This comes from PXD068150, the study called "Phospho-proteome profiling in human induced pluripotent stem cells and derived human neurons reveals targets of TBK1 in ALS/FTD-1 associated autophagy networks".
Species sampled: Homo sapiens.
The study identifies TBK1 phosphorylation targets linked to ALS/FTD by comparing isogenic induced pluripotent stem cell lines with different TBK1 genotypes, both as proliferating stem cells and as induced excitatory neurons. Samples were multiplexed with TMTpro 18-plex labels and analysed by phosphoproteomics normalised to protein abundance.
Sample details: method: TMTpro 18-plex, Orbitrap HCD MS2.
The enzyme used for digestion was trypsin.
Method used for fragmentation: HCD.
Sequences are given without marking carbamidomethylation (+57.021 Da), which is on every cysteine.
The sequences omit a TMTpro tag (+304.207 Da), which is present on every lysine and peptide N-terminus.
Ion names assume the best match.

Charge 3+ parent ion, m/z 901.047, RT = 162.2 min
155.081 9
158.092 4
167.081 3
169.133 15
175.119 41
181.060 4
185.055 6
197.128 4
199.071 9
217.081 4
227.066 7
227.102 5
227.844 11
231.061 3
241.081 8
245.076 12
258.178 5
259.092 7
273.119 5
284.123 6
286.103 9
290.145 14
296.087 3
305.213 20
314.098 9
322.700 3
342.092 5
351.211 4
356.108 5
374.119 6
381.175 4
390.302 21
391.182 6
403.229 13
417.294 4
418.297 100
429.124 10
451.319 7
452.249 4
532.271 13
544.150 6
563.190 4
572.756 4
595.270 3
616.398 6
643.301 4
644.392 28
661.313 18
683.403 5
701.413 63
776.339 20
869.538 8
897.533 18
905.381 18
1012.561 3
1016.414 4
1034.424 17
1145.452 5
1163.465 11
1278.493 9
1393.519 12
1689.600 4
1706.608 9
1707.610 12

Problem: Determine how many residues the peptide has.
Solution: 20 amino acid residues.

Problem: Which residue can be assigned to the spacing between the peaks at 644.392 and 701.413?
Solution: The peaks are 57.021 apart, matching glycine (G) with residue mass 57.021.

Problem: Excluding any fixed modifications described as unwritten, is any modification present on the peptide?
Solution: Yes. Modification list: phosphorylation on S8.

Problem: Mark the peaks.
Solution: {"y1 +R": 175.119, "y2 +D": 290.145, "y3 +I": 403.229, "y4 +E": 532.271, "y5 +E": 661.313, "y6 +D": 776.339, "y7 +E": 905.381, "y8 +E": 1034.424, "y9 +E": 1163.465, "y10 +D": 1278.493, "y11 +D": 1393.519, "b1 +L": 418.297, "b3 +PE": 644.392, "b4 +G": 701.413, "b6 +PV": 897.533, "b7 +D": 1012.561, "y1-NH3": 158.092, "y2-NH3": 273.119, "y5-H2O": 643.301, "y8-H2O": 1016.414, "y9-H2O": 1145.452, "y14-H3PO4": 1706.608, "b4-H2O": 683.403, "a1": 390.302, "a3": 616.398, "a6": 869.538, "int(GP)": 155.081, "int(PV-CO)": 169.133, "int(PV)": 197.128, "int(ED-CO)": 217.081, "int(ED-H2O)": 227.066, "int(PE)": 227.102, "int(DD)": 231.061, "int(EE-H2O)": 241.081, "int(ED)": 245.076, "int(EE)": 259.092, "int(PEG)": 284.123, "int(DEE-H2O)": 356.108, "int(DEE)": 374.119, "int(PEGP)": 381.175, "int(PEGPVD)": 595.270, "intact tag": 305.213, "y14-H3PO4 13C": 1707.610}

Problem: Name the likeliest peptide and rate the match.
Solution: LPEGPVDS[Phospho]EDDEEEDEEIDR (0.99)

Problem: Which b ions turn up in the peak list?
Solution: b1, b3, b4, b6 and b7.

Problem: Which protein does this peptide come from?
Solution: Rap guanine nucleotide exchange factor 6 (RAPGEF6, Q8TEU7), residues 223 to 242.

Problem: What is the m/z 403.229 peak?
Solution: It is y3 at m/z 403.229: the last 3 residues (IDR), charge 1+.

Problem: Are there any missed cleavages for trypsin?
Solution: Missed cleavages: none.